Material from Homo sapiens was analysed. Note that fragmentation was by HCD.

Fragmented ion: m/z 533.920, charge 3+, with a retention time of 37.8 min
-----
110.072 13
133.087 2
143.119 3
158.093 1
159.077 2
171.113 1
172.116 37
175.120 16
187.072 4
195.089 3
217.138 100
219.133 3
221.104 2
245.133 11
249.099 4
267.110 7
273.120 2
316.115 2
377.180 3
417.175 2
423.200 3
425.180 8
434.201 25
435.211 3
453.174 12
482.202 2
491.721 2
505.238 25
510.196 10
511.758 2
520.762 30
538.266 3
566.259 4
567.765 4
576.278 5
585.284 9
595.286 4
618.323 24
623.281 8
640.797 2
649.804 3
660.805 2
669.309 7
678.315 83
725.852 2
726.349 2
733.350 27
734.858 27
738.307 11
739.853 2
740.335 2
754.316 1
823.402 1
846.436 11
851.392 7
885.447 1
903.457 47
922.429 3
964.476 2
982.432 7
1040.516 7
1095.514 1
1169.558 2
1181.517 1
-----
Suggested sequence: MIGEEHGIDLAGSDR (prob. 99%)
Monoisotopic mass: 1598.7359 Da; Bond coverage: 13 of 14; Protein: Tubulin beta-1 chain (TUBB1, Q9H4B7); Protein's organism: Homo sapiens; Observed mass: 1598.738 Da
Ion assignments: {"immonium H": 110.072, "int. IG-CO": 143.119, "y1-NH3": 158.093, "int. GE-CO": 159.077, "int. IG": 171.113, "y1": 175.120, "int. GE": 187.072, "int. HG": 195.089, "a2": 217.138, "b2": 245.133, "int. EH-H2O": 249.099, "int. EH": 267.110, "y2-NH3": 273.120, "int. GEE": 316.115, "y3": 377.180, "y4-NH3": 417.175, "int. HGID": 423.200, "y4": 434.201, "int. GEEH": 453.174, "b9^2": 491.721, "y5": 505.238, "y10-H2O^2": 511.758, "y10^2": 520.762, "y11-H2O^2": 576.278, "y11^2": 585.284, "y6": 618.323, "y12-H2O^2": 640.797, "y12^2": 649.804, "y13-H2O^2": 669.309, "y13^2": 678.315, "y14-H2O^2": 725.852, "y14-NH3^2": 726.349, "y7": 733.350, "y14^2": 734.858, "b7": 754.316, "y8": 846.436, "y9-H2O": 885.447, "y9": 903.457, "b9": 982.432, "y10": 1040.516, "b10": 1095.514, "y11": 1169.558}